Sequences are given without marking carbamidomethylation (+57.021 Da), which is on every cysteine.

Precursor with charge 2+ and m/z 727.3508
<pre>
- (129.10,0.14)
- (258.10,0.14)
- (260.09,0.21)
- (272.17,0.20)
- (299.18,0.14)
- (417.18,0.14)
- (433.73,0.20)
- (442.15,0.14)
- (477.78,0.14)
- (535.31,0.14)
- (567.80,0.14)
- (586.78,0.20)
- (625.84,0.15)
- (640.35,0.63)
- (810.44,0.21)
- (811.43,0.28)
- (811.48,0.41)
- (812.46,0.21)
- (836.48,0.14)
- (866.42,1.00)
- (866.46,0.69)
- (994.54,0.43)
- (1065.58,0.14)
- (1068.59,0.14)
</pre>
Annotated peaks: 272.17 -> y2, 640.35 -> y6, 866.46 -> y8, 433.73 -> y8²⁺, 994.54 -> y9, 1065.58 -> y10, 260.09 -> b3, 442.15 -> b5-H2O
Proposed peptides:
- SDGEAKPEPSPSPR (90%)
Modified residues: none
Formula: C60H96N18O24
Calculated monoisotopic mass: 1452.6845 Da
Error: +1.8 ppm
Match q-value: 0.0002
Protein match: DNA (cytosine-5)-methyltransferase 1 (DNMT1, P26358)
Residues the ladder does not order: S1-G3, P7-E8, P9-S12, P13-R14

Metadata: Sampled organism(s): Homo sapiens. Conditions of this sample: strain: 414C2 induced pluripotent stem cell line; material: cells. Proteolysis was carried out with trypsin. The experiment used TripleTOF 5600 as its mass spectrometer.